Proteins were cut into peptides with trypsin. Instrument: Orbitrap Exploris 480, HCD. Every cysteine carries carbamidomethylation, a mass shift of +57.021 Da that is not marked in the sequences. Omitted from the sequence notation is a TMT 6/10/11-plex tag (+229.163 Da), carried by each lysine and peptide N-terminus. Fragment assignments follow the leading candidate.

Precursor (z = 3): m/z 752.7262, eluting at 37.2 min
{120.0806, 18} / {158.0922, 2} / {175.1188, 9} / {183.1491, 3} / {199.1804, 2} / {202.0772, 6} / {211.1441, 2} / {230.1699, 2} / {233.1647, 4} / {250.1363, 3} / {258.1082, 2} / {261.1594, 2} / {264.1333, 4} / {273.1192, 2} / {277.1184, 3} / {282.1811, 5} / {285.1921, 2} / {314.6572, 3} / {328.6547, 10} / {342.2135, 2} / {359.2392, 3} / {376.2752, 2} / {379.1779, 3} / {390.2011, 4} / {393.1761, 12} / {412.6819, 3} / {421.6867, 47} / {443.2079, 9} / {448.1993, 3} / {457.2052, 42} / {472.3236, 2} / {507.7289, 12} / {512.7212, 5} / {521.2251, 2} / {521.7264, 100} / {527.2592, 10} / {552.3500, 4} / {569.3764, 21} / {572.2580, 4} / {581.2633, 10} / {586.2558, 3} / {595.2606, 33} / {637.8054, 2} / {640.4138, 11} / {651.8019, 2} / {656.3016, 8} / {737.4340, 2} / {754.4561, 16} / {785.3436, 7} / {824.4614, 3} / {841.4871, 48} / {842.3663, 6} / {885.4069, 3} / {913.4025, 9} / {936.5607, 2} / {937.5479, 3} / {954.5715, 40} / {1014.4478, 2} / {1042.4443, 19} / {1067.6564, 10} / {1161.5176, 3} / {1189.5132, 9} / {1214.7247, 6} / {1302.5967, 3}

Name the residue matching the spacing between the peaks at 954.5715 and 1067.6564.
For a gap of 113.0849, the match is leucine or isoleucine (L/I), with residue mass 113.0841.

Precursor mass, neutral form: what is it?
The neutral mass is 2255.157 Da, from (m/z − 1.00728) × 3.

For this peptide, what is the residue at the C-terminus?
R (arginine).

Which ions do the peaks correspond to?
120.0806 is imm F | 158.0922 is y1-NH3 | 175.1188 is y1 | 183.1491 is PI-CO internal | 211.1441 is PI internal | 230.1699 is tag ion | 233.1647 is FI-CO internal | 258.1082 is EGA internal | 261.1594 is FI internal | 264.1333 is b2++ | 273.1192 is SNA internal | 277.1184 is EF internal | 282.1811 is API internal | 285.1921 is y5++ | 328.6547 is b3++ | 342.2135 is y3-NH3 | 359.2392 is y3 | 390.2011 is b1 | 393.1761 is b4++ | 412.6819 is b5-H2O++ | 421.6867 is b5++ | 448.1993 is b6-H2O++ | 457.2052 is b6++ | 472.3236 is y4 | 512.7212 is b7-H2O++ | 521.7264 is b7++ | 527.2592 is b2 | 552.3500 is y5-NH3 | 569.3764 is y5 | 586.2558 is b8-H2O++ | 595.2606 is b8++ | 640.4138 is y6 | 651.8019 is b9++ | 656.3016 is b3 | 737.4340 is y7-NH3 | 754.4561 is y7 | 785.3436 is b4 | 824.4614 is y8-NH3 | 841.4871 is y8 | 842.3663 is b5 | 885.4069 is a6 | 913.4025 is b6 | 936.5607 is y9-H2O | 937.5479 is y9-NH3 | 954.5715 is y9 | 1014.4478 is a7 | 1042.4443 is b7 | 1067.6564 is y10 | 1161.5176 is a8 | 1189.5132 is b8 | 1214.7247 is y11 | 1302.5967 is b9

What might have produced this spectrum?
CHEEGAEFILSNAPIALR
Confidence in the match: near certain, 99%

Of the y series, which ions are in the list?
y1, y3, y4, y5, y6, y7, y8, y9, y10 and y11.

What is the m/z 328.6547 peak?
At m/z 328.6547: b3++, corresponding to the first 3 residues (CHE), charge 2+.